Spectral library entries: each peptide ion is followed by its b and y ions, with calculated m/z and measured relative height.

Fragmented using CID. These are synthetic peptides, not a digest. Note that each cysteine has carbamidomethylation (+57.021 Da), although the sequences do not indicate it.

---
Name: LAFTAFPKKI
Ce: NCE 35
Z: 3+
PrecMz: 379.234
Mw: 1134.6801
mzs: [185.128, 402.753, 476.287, 485.345, 502.800, 511.805]
intensities: [90, 40, 1000, 10, 10, 340]
ion: ["b2", "y7(2+)", "y8(2+)", "y4", "b9(2+)", "y9(2+)"]

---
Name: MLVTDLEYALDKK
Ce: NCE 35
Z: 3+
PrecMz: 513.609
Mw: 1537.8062
mzs: [245.132, 275.208, 344.200, 490.277, 547.790, 598.314, 647.848, 704.390]
intensities: [90, 50, 10, 20, 10, 130, 1000, 370]
ion: ["b2", "y2", "b3", "y8(2+)", "y9(2+)", "y10(2+)", "y11(2+)", "y12(2+)"]

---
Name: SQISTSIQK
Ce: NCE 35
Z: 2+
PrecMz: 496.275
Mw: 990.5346
mzs: [147.113, 216.098, 275.171, 329.182, 388.255, 416.214, 452.759, 475.287, 517.262, 576.335, 604.294, 663.367, 717.378, 776.451, 845.436]
intensities: [30, 710, 50, 260, 60, 100, 20, 290, 50, 260, 10, 810, 30, 1000, 100]
ion: ["y1", "b2", "y2", "b3", "y3", "b4", "y8(2+)", "y4", "b5", "y5", "b6", "y6", "b7", "y7", "b8"]

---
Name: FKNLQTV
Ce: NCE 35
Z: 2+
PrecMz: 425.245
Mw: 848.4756
mzs: [219.134, 276.171, 347.193, 366.706, 503.298, 574.320, 631.356, 702.414, 732.404]
intensities: [818, 455, 273, 500, 318, 318, 1000, 91, 545]
ion: ["y2", "b2", "y3", "b6(2+)", "b4", "y5", "b5", "y6", "b6"]

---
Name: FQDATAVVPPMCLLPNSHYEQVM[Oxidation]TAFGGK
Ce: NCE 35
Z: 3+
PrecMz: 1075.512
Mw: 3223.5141
mzs: [391.161, 462.198, 634.283, 733.352, 832.420, 841.386, 897.928, 929.473, 954.471, 1026.526, 1034.485, 1148.532, 1197.058, 1200.062, 1246.577, 1249.596, 1296.126, 1331.645, 1382.169, 1383.636, 1417.687, 1475.201]
intensities: [10, 10, 20, 50, 110, 30, 10, 10, 20, 20, 20, 20, 1000, 20, 390, 20, 220, 140, 80, 100, 30, 20]
ion: ["b3", "b4", "b6", "b7", "b8", "y15(2+)", "y16(2+)", "b9", "y9", "b10", "y18(2+)", "y20(2+)", "y21(2+)", "b21(2+)", "y11", "b22(2+)", "y23(2+)", "y24(2+)", "y25(2+)", "y12", "y26(2+)", "y27(2+)"]

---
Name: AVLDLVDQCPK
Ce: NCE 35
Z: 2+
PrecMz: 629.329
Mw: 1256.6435
mzs: [244.166, 284.197, 399.224, 404.196, 430.221, 512.308, 532.255, 544.276, 593.810, 611.376, 647.282, 726.403, 746.350, 854.462, 859.434, 974.461, 1014.492, 1087.545, 1111.545]
intensities: [120, 90, 230, 400, 30, 440, 220, 870, 80, 690, 1000, 200, 950, 310, 270, 450, 260, 210, 30]
ion: ["y2", "b3", "b4", "y3", "y7(2+)", "b5", "y4", "y9(2+)", "y10(2+)", "b6", "y5", "b7", "y6", "b8", "y7", "y8", "b9", "y9", "b10"]

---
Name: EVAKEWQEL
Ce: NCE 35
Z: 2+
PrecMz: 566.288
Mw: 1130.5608
mzs: [229.118, 261.145, 300.155, 372.190, 389.203, 416.714, 428.250, 436.219, 452.232, 500.740, 501.766, 557.293, 575.282, 704.325, 743.372, 832.420, 871.431, 903.457, 1000.473]
intensities: [80, 290, 30, 110, 320, 30, 50, 20, 160, 550, 110, 1000, 110, 230, 120, 190, 330, 320, 100]
ion: ["b2", "y2", "b3", "b6(2+)", "y3", "y6(2+)", "b4", "b7(2+)", "y7(2+)", "b8(2+)", "y8(2+)", "b5", "y4", "y5", "b6", "y6", "b7", "y7", "b8"]

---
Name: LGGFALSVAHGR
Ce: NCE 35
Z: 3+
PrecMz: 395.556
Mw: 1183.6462
mzs: [171.113, 185.103, 220.622, 228.134, 232.140, 270.156, 313.672, 369.199, 370.214, 375.203, 405.733, 440.236, 446.240, 479.267, 507.778, 536.288, 539.305, 626.337]
intensities: [90, 10, 10, 20, 20, 20, 40, 40, 70, 30, 130, 70, 30, 110, 660, 1000, 20, 50]
ion: ["b2", "y3(2+)", "y4(2+)", "b3", "y2", "y5(2+)", "y6(2+)", "y3", "y7(2+)", "b4", "y8(2+)", "y4", "b5", "y9(2+)", "y10(2+)", "y11(2+)", "y5", "y6"]

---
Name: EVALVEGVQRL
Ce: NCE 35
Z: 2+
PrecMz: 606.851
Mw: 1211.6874
mzs: [229.118, 288.203, 300.155, 400.735, 413.239, 416.262, 457.277, 492.795, 512.308, 515.330, 541.304, 542.330, 572.352, 641.350, 698.372, 701.394, 797.440, 800.462, 913.547, 925.499, 984.584, 1081.600]
intensities: [40, 110, 60, 20, 130, 200, 30, 90, 210, 70, 1000, 290, 380, 160, 50, 570, 100, 350, 80, 80, 90, 20]
ion: ["b2", "y2", "b3", "y7(2+)", "b4", "y3", "y8(2+)", "y9(2+)", "b5", "y4", "b10(2+)", "y10(2+)", "y5", "b6", "b7", "y6", "b8", "y7", "y8", "b9", "y9", "b10"]

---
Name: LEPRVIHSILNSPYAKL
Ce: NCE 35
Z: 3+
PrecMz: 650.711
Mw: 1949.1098
mzs: [243.134, 247.652, 260.197, 296.179, 298.182, 331.234, 340.187, 354.724, 396.716, 423.253, 453.258, 466.769, 494.297, 496.288, 509.800, 523.311, 553.316, 579.853, 591.350, 595.356, 621.846, 636.875, 678.382, 680.391, 708.440, 727.922, 728.917, 792.425, 805.972, 810.449, 845.499, 845.967, 854.499, 905.509, 910.015, 919.020, 932.531, 1018.593, 1045.615, 1105.625, 1242.684]
intensities: [100, 20, 90, 20, 20, 60, 20, 30, 40, 300, 40, 370, 40, 50, 270, 410, 60, 500, 290, 130, 190, 300, 150, 320, 160, 30, 90, 480, 50, 480, 1000, 750, 730, 440, 310, 60, 40, 130, 30, 160, 10]
ion: ["b2", "y4(2+)", "y2", "y5(2+)", "b5(2+)", "y3", "b3", "b6(2+)", "y7(2+)", "b7(2+)", "y8(2+)", "b8(2+)", "y4", "b4", "y9(2+)", "b9(2+)", "y10(2+)", "b10(2+)", "y5", "b5", "y11(2+)", "b11(2+)", "y6", "b12(2+)", "b6", "y13(2+)", "b13(2+)", "y7", "y14(2+)", "b14(2+)", "b7", "b15(2+)", "y15(2+)", "y8", "b16(2+)", "y16(2+)", "b8", "y9", "b9", "y10", "y11"]